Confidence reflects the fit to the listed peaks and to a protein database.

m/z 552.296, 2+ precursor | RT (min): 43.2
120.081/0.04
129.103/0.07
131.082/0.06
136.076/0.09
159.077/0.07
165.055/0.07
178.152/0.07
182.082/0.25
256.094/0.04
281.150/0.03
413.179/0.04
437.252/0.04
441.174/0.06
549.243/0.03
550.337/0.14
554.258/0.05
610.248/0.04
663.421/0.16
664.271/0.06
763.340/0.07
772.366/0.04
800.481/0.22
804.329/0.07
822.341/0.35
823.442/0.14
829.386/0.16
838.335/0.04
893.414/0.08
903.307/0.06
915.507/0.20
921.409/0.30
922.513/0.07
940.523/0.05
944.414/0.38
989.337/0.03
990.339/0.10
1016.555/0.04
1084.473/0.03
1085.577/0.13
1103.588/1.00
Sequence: STDHIIRVY
Posterior probability: 0.99
Other possibilities: none close
Calculated mass: 1102.5771 Da | Bonds covered: 8 of 8 | Source protein: PH-interacting protein (PHIP, Q8WWQ0) | Location: 340-348 | Precursor neutral mass: 1102.577 Da | Order not fixed by the main ion series: none
Fragment ions: precursor+ = 1103.588 | y1+ = 182.082 | y6+ = 800.481 | y7+ = 915.507 | y5+ = 663.421 | b7+ = 823.442 | y4+ = 550.337 | Imm-Y = 136.076 | b8+ = 922.513 | b4+ = 441.174 | b5+ = 554.258 | y8+ = 1016.555 | a4+ = 413.179 | y3+ = 437.252 | y2+ = 281.150
Probably co-isolated: GTDGGRYDVY/2 at m/z 551.74, with b2+ = 159.077 | y6+ = 772.366 | b8+ = 822.341 | y7+ = 829.386 | b9+ = 921.409 | y8+ = 944.414

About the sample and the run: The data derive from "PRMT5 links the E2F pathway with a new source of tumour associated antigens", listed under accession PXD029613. The sample originates from Homo sapiens. Measurement was carried out with no protease digestion. The instrument in this experiment was Orbitrap Fusion Lumos.